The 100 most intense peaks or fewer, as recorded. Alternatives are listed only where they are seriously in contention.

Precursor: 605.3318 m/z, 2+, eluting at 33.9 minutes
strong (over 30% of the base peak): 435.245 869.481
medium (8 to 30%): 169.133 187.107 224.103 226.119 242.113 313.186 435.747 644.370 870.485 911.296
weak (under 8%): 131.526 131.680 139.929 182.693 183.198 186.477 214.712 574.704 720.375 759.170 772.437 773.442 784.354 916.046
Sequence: GSPVPQVEAVAR (strong)
Modified residues: none
Mass error: -1.9 ppm
Explained intensity: 64%
Bonds covered: 4 of 11
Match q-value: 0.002
Measured neutral mass: 1208.649 Da
Order taken from the database: G1-P3, V7-R12
Matched peaks: b3-H2O (224.103), int(PQ) (226.119), b3 (242.113), y8++ (435.245), y8++ M+1 (435.747), y6 (644.370), y7 (772.437), y7 M+1 (773.442), y8 (869.481), y8 M+1 (870.485)

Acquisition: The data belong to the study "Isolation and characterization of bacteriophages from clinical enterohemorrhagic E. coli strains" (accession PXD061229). Recorded for this sample: organism: Escherichia phage; strain: phi315; material: CsCl-purified phage particles; shiga toxin gene: absent. Proteolytic enzyme: trypsin. Note that the data were acquired on Orbitrap Fusion Lumos with HCD fragmentation.